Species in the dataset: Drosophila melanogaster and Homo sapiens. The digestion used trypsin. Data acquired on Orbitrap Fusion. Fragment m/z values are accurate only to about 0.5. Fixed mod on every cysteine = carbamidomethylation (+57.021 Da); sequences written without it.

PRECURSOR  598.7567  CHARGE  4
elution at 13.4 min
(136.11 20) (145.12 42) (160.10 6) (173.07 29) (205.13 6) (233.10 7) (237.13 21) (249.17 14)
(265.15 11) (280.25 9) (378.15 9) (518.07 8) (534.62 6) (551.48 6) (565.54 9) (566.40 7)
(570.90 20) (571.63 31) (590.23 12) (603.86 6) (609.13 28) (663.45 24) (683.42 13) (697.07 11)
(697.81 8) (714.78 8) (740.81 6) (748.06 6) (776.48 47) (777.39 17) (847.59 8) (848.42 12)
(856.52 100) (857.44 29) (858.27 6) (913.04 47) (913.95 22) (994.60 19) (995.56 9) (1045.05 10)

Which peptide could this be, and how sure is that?
TAMTYICGECHHENEMRPR
ID confidence: 99%
Also possible: none

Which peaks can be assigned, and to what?
280.25  y4²⁺
534.62  y8²⁺
683.42  y10²⁺
748.06  y11²⁺
776.48  y12²⁺
518.07  y12³⁺
856.52  y13²⁺
571.63  y13³⁺
913.04  y14²⁺
609.13  y14³⁺
994.60  y15²⁺
1045.05  y16²⁺
697.07  y16³⁺
740.81  y17³⁺
173.07  b2
847.59  y13-H2O²⁺
145.12  a2
136.11  imm. Y